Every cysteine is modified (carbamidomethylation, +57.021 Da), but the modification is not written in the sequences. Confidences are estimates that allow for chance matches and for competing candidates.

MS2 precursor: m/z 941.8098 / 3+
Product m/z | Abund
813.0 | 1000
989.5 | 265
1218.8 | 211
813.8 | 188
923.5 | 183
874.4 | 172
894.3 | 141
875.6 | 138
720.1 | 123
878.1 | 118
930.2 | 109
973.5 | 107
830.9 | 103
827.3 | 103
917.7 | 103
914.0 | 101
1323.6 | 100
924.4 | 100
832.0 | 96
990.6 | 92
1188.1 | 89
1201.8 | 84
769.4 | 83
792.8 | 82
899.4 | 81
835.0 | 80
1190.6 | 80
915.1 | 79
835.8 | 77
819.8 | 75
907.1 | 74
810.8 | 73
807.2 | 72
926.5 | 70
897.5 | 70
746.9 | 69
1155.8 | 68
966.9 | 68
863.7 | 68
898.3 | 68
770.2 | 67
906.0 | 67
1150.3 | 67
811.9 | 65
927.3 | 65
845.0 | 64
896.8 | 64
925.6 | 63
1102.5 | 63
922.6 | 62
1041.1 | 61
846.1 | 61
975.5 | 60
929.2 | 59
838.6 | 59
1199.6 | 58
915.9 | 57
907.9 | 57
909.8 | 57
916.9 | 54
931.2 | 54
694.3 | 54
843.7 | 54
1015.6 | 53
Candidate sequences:
#1 HCPEAVVNMISNPVNSTVPIAAEVFK (highly likely, 90%)
Modifications: only the fixed ones | Calculated monoisotopic mass: 2822.4095 Da | Mass error: -0.7 ppm | Backbone bonds with an ion: 3 of 25
Peak annotations:
| m/z | ion |
|---|---|
| 874.4 | y8 |
| 973.5 | y9 |
| 975.5 | b18(2+) |
| 694.3 | b6 |

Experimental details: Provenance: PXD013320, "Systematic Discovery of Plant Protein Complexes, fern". The biological source of the sample is Ceratopteris richardii. Native protein complexes of fern (Ceratopteris richardii) frond extract were separated by size exclusion chromatography to profile co-fractionating proteins. Runs are consecutive fractions of a single separation, with no treatment comparison. Recorded for this sample: run type: fraction series; material: frond extract; extract: native extract, size exclusion chromatography. Digestion enzyme: trypsin. Data acquired on Orbitrap Fusion. Low-resolution MS/MS; allow 0.5 m/z on fragment masses.